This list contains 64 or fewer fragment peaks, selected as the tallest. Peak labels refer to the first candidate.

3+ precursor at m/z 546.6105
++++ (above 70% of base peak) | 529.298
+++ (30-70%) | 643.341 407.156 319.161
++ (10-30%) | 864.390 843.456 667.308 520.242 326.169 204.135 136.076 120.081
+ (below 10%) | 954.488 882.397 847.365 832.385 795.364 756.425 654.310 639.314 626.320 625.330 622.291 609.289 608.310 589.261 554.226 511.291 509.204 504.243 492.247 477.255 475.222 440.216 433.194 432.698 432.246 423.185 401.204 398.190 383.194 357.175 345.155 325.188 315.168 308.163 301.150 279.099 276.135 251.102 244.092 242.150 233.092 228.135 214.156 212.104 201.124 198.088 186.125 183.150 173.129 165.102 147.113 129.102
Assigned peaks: y1 = 147.113, y2 = 204.135, y3 = 319.161, y4 = 432.246, y5 = 529.298, y6 = 643.341, y7 = 756.425, y8 = 843.456, b2 = 279.099, b3 = 407.156, b4 = 520.242, b5 = 667.308, b6 = 795.364, b7 = 882.397, y1-H2O = 129.102, y2-H2O = 186.125, y3-H2O = 301.150, y5-H2O = 511.291, y6-H2O = 625.330, y6-NH3 = 626.320, y9-NH3 = 954.488, y9-H2O++ = 477.255, b7-H2O = 864.390, a2 = 251.102, a4 = 492.247, a5 = 639.314, int. SL-CO = 173.129, int. SL = 201.124, int. NP = 212.104, int. QL-CO = 214.156, int. LN = 228.135, int. QL = 242.150, int. DQ = 244.092, int. FQ = 276.135, int. SLN = 315.168, int. LNP = 325.188, int. PID = 326.169, int. DQL = 357.175, int. PIDG = 383.194, int. NPID = 440.216, int. DQLF = 504.243, immonium F = 120.081, immonium Y = 136.076
Top hit: YDQLFQSLNPIDGK
How sure: 99%
PTMs: none
Elemental formula: C74H112N18O24
Explained intensity: 88%
Cleavages seen: 12 of 13
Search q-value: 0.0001
Source protein: EH domain-containing protein 3 (LOC113499725, A0A7E5W7A8)
Location: 448-461

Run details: The study covers Spodoptera frugiperda and Trichoplusia ni. Sample details: strain: High Five; material: cells; extract: tryptic peptides, high pH reversed-phase prefractionated; method: MaxQuant Andromeda peak list, HCD FTMS. Proteins were cut into peptides with trypsin. Processing: isotope clusters collapsed and converted to charge 1; other peaks left as measured.